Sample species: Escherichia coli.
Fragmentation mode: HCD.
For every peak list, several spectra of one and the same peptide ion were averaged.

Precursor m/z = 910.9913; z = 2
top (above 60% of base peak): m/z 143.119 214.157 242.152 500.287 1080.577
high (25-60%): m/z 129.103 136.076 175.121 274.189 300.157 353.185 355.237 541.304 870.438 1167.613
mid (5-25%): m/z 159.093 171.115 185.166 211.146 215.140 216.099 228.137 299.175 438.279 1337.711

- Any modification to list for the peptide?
  Yes, it is modified: carbamidomethylation on the N-terminus.

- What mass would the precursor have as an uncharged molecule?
  1819.968 Da, found by subtracting 1.00728 from the m/z and multiplying the difference by 2.

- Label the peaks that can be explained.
  175.121 y1 +R, 274.189 y2 +V, 500.287 y4 +PE, 870.438 y8, 1080.577 y10 +PL, 1167.613 y11 +S, 1337.711 y13 +GL, 242.152 b2 +[+57.0215]-AL, 355.237 b3 +L, 541.304 b5 +EG, 214.157 a2, 143.119 int GL-CO, 171.115 int GL, 211.146 int PL, 300.157 int LEG

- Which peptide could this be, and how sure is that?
  [+57.0215]-ALLEGLSPLPSADPEVR, 99%

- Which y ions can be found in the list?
  y1, y2, y4, y8, y10, y11 and y13.